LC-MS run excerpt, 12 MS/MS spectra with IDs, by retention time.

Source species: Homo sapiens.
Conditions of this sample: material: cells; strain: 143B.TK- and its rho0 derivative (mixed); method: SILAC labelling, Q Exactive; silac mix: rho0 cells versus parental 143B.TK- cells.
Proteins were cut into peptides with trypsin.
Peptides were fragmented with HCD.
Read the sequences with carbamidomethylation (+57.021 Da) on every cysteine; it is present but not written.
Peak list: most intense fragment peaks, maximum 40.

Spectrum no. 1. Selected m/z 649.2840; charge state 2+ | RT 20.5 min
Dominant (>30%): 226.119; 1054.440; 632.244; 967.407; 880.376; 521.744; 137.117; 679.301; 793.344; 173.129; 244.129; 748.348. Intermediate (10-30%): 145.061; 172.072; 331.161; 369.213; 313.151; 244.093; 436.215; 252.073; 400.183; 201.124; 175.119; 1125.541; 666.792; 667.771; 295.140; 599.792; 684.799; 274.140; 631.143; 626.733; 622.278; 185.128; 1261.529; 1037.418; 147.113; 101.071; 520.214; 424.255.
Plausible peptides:
1. [Carbamyl]-TVSSSNGGESSSR (confident, 99%)
Mods: carbamylation on the N-terminus; Error: -0.6 ppm; Measured neutral mass: 1296.553 Da
Peak identities: y1+ = 175.119, y4+ = 436.215, y6+ = 622.278, y7+ = 679.301, y8+ = 793.344, y9+ = 880.376, y10+ = 967.407, y11+ = 1054.440, b1+ = 145.061, b2+ = 244.129, b3+ = 331.161, y11-NH3+ = 1037.418, b2-H2O+ = 226.119, b3-H2O+ = 313.151, b4-H2O+ = 400.183, internal NG = 172.072, internal GGE = 244.093, internal VSS = 274.140

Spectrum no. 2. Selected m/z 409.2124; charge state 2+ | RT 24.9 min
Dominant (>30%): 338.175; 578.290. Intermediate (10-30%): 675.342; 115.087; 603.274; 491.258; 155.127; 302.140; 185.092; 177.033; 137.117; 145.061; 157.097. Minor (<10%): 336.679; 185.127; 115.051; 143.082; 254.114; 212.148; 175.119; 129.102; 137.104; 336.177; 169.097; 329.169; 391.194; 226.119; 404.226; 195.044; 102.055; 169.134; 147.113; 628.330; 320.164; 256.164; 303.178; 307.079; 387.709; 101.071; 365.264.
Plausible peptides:
1. [Carbamyl]-VPSSTAGR (confident, 99%)
Mods: carbamylation on the N-terminus; Error: +1.5 ppm; Measured neutral mass: 816.410 Da
Peak identities: y1+ = 175.119, y3+ = 303.178, y4+ = 404.226, y5+ = 491.258, y6+ = 578.290, y7+ = 675.342, y7++ = 338.175, b1+ = 143.082, y7-H2O++ = 329.169, a1+ = 115.087, internal PS-CO = 157.097, internal PS = 185.092

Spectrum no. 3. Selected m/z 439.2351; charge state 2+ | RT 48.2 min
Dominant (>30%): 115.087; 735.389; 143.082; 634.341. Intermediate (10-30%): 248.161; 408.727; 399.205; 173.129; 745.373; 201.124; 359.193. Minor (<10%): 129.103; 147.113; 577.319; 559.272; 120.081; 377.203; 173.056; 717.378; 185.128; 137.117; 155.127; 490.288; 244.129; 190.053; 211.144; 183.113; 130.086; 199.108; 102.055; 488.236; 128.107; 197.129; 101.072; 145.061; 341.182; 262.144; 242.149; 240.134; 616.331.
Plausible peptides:
1. [Carbamyl]-VTGSLETK (confident, 99%)
Mods: carbamylation on the N-terminus; Error: +0.4 ppm; Measured neutral mass: 876.456 Da
Peak identities: y1+ = 147.113, y2+ = 248.161, y3+ = 377.203, y4+ = 490.288, y5+ = 577.319, y6+ = 634.341, y7+ = 735.389, b1+ = 143.082, b2+ = 244.129, y1-H2O+ = 129.103, y1-NH3+ = 130.086, y3-H2O+ = 359.193, y6-H2O+ = 616.331, y7-H2O+ = 717.378, a1+ = 115.087, internal GS = 145.061, internal SL-CO = 173.129, internal SL-H2O = 183.113, internal SL = 201.124, imm. E = 102.055

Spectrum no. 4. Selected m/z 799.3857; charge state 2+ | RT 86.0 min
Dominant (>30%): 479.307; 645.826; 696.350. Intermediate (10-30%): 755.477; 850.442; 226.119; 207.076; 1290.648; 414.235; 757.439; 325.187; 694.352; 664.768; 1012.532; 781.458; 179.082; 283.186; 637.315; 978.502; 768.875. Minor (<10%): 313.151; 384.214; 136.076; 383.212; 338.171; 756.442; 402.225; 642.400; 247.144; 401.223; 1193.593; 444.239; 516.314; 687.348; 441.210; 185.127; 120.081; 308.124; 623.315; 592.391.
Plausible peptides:
1. [Carbamyl]-YTPSQQGVAFNSGAK (confident, 99%)
Mods: carbamylation on the N-terminus; Error: +2.3 ppm; Measured neutral mass: 1596.757 Da
Peak identities: y6+ = 623.315, y7+ = 694.352, y9+ = 850.442, y10+ = 978.502, y12+ = 1193.593, y13+ = 1290.648, y13++ = 645.826, y14++ = 696.350, b1+ = 207.076, b2+ = 308.124, y13-NH3++ = 637.315, y14-H2O++ = 687.348, a1+ = 179.082, internal PSQ = 313.151, internal PSQQ = 441.210, imm. F = 120.081, imm. Y = 136.076

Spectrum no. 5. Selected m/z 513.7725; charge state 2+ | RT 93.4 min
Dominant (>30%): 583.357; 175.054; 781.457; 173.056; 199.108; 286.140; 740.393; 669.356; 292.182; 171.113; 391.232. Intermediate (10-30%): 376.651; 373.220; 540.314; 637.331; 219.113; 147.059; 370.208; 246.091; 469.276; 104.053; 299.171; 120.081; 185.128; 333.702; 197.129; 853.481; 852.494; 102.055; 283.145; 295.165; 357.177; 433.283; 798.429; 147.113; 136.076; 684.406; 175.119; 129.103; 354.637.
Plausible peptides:
1. [Carbamyl]-MAPTPIPTR (confident, 99%)
Mods: carbamylation on the N-terminus; Error: -2.3 ppm; Measured neutral mass: 1025.530 Da
Peak identities: y1+ = 175.119, y3+ = 373.220, y5+ = 583.357, y5++ = 292.182, y6+ = 684.406, y7+ = 781.457, y7++ = 391.232, y8+ = 852.494, b1+ = 175.054, b2+ = 246.091, y4-NH3+ = 469.276, y6-H2O++ = 333.702, a1+ = 147.059, internal PT-CO = 171.113, internal PT = 199.108, imm. M = 104.053

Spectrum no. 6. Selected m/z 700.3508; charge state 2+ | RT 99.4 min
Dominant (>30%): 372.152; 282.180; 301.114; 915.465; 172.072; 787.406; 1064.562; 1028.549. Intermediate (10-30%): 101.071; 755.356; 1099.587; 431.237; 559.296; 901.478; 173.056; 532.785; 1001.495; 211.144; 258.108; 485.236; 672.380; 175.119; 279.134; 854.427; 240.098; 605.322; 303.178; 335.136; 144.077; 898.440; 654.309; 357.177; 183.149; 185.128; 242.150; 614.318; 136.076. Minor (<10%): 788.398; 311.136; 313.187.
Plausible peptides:
1. [Carbamyl]-EQALQDLQQQR (confident, 99%)
Mods: carbamylation on the N-terminus; Error: +1.4 ppm; Measured neutral mass: 1398.687 Da
Peak identities: y1+ = 175.119, y2+ = 303.178, y3+ = 431.237, y4+ = 559.296, y5+ = 672.380, y6+ = 787.406, y7+ = 915.465, y8+ = 1028.549, y9+ = 1099.587, b1+ = 173.056, b2+ = 301.114, b3+ = 372.152, b4+ = 485.236, y7-NH3+ = 898.440, y10-H2O++ = 605.322, internal AL = 185.128, internal LQ = 242.150, internal QAL = 313.187, internal LQD = 357.177, imm. Q = 101.071

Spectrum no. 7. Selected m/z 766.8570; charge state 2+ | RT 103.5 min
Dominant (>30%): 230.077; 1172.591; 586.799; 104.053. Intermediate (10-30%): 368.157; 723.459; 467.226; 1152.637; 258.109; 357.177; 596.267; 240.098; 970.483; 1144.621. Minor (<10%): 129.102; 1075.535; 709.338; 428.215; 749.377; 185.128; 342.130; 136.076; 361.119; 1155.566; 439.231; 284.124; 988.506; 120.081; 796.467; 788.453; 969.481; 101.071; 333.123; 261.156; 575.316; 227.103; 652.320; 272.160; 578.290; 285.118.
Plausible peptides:
1. [Carbamyl]-DAMPSDANLNSINK (fairly confident, 90%)
Mods: carbamylation on the N-terminus; Error: +3.8 ppm; Measured neutral mass: 1531.699 Da
Peak identities: y2+ = 261.156, y5+ = 575.316, y9+ = 988.506, y10+ = 1075.535, y11+ = 1172.591, y11++ = 586.799, y12++ = 652.320, b2+ = 230.077, b3+ = 361.119, y1-H2O+ = 129.102, y11-NH3+ = 1155.566, y11-NH3++ = 578.290, a3+ = 333.123, imm. M = 104.053

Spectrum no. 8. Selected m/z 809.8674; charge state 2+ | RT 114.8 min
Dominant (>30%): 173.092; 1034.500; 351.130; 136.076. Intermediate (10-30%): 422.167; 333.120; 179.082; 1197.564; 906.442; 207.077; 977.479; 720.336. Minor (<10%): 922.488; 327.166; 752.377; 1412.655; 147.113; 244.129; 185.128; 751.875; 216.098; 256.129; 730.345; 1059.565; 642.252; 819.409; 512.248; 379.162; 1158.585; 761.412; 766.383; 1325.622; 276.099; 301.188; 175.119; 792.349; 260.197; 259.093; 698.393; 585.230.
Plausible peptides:
1. [Carbamyl]-YSGAYGASVSDEELK (confident, 99%)
Mods: carbamylation on the N-terminus; Error: +2.7 ppm; Measured neutral mass: 1617.720 Da
Peak identities: y1+ = 147.113, y2+ = 260.197, y6+ = 720.336, y7+ = 819.409, y8+ = 906.442, y9+ = 977.479, y10+ = 1034.500, y11+ = 1197.564, y13+ = 1325.622, y14+ = 1412.655, b1+ = 207.077, b3+ = 351.130, b4+ = 422.167, b5+ = 585.230, b6+ = 642.252, b2-H2O+ = 276.099, b3-H2O+ = 333.120, a1+ = 179.082, internal SGA = 216.098, internal EE = 259.093, internal SGAY = 379.162, imm. Y = 136.076

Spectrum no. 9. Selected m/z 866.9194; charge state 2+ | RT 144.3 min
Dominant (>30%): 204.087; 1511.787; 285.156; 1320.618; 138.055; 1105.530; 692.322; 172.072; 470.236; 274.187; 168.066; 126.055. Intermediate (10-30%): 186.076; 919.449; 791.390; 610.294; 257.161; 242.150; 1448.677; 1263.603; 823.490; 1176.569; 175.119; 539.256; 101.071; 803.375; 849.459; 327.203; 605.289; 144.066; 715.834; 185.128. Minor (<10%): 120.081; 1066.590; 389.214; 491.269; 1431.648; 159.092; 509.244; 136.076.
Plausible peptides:
1. [Carbamyl]-GALQGSAWQVSSEDVR (confident, 99%)
Mods: carbamylation on the N-terminus; Error: +3.8 ppm; Measured neutral mass: 1731.824 Da
Peak identities: y1+ = 175.119, y2+ = 274.187, y3+ = 389.214, y5+ = 605.289, y6+ = 692.322, y7+ = 791.390, y8+ = 919.449, y9+ = 1105.530, y10+ = 1176.569, y11+ = 1263.603, y12+ = 1320.618, y13+ = 1448.677, b2+ = 172.072, b3+ = 285.156, b5+ = 470.236, y13-NH3+ = 1431.648, y13-H2O++ = 715.834, b6-H2O+ = 539.256, b7-H2O+ = 610.294, a3+ = 257.161, internal AL = 185.128, internal LQ = 242.150, imm. Q = 101.071, imm. W = 159.092

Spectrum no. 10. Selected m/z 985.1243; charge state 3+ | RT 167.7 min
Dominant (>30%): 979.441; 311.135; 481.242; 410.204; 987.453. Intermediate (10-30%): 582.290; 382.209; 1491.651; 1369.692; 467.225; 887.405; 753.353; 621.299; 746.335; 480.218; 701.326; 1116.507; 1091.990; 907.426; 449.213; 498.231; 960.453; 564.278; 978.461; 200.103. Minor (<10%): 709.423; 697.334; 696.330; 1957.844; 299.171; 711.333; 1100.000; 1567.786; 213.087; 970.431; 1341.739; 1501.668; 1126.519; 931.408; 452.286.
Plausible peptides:
1. QAQVATGGGPGAPPGSQPDYSAAWAEYYR via the M+1 peak (fairly confident, 90%)
Mods: none; Measured neutral mass: 2952.351 Da (M+1 peak)
Peak identities: y5+ = 701.326, y6+ = 887.405, y9+ = 1116.507, y12+ = 1491.651, y12++ = 746.335, y17+ = 1957.844, y17++ = 979.441, y20++ = 1091.990, b2+ = 200.103, y17-H2O++ = 970.431, b3-NH3+ = 311.135, b4-NH3+ = 410.204, b5-NH3+ = 481.242, b6-NH3+ = 582.290, b8-NH3+ = 696.330, b9-NH3+ = 753.353, b11-NH3+ = 907.426, b12-NH3+ = 978.461, internal PD = 213.087, internal AQV = 299.171, internal PPGSQ = 467.225, internal PPGSQP = 564.278, b8-NH3+ isotope = 697.334

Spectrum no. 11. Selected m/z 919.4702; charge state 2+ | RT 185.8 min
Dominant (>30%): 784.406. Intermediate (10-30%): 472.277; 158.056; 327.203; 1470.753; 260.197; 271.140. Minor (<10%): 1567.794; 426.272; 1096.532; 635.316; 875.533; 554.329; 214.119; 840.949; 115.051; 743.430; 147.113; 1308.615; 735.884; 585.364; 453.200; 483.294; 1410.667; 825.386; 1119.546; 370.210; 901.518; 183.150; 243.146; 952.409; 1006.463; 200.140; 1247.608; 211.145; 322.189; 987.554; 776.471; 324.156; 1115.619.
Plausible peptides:
1. [Carbamyl]-NLPPEEQMISALPDIK (confident, 99%)
Mods: carbamylation on the N-terminus; Error: -1.8 ppm; Measured neutral mass: 1836.926 Da
Peak identities: y1+ = 147.113, y2+ = 260.197, y4+ = 472.277, y5+ = 585.364, y7+ = 743.430, y9+ = 987.554, y10+ = 1115.619, y13+ = 1470.753, y13++ = 735.884, y14+ = 1567.794, y14++ = 784.406, y15++ = 840.949, b1+ = 158.056, b2+ = 271.140, a2+ = 243.146, internal LP-CO = 183.150, internal LP = 211.145, internal PPE = 324.156, internal PPEE = 453.200

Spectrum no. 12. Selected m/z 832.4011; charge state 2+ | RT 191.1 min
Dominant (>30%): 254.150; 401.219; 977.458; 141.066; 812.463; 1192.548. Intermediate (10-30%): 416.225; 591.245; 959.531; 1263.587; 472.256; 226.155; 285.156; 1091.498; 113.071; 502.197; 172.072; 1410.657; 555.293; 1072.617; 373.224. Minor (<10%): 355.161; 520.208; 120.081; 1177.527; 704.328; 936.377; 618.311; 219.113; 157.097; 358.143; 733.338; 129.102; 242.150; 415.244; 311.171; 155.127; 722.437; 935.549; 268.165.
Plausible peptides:
1. [Carbamyl]-PLFATNPFDQDVEK (confident, 99%)
Mods: carbamylation on the N-terminus; Error: -0.8 ppm; Measured neutral mass: 1662.788 Da
Peak identities: y5+ = 618.311, y6+ = 733.338, y8+ = 977.458, y9+ = 1091.498, y10+ = 1192.548, y11+ = 1263.587, y12+ = 1410.657, b1+ = 141.066, b2+ = 254.150, b3+ = 401.219, b4+ = 472.256, y1-H2O+ = 129.102, b5-H2O+ = 555.293, a1+ = 113.071, a2+ = 226.155, a3+ = 373.224, internal FA = 219.113, imm. F = 120.081